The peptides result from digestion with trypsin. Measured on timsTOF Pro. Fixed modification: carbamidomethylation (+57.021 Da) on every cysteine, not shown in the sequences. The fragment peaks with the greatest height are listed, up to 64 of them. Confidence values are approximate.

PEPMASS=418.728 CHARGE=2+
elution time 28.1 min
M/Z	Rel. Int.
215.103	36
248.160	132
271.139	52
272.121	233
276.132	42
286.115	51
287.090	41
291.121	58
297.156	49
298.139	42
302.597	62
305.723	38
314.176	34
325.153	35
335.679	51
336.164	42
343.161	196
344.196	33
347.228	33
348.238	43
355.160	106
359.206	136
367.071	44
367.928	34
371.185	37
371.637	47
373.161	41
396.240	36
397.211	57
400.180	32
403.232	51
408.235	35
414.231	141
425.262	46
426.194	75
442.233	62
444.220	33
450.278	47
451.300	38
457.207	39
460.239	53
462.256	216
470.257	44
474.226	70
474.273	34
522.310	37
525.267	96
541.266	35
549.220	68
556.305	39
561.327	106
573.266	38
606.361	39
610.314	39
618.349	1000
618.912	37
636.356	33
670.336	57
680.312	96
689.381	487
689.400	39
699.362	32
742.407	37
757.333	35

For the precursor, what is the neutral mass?
Mass (neutral) 835.441 Da, computed as (m/z − 1.00728) × 2.

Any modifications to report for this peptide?
None.

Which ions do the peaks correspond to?
- y6, 618.35
- y7, 689.38
- y4, 462.26
- int(AGVD), 343.16
- y2, 248.16
- y5, 561.33
- b3, 276.13
- y3, 347.23

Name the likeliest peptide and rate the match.
FAGVDVTK - confident, 99%

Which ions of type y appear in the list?
y2, y3, y4, y5, y6 and y7.

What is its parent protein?
Succinate dehydrogenase flavoprotein subunit (CCNA_03642, A0A0H3CCQ9), residues 338 to 345.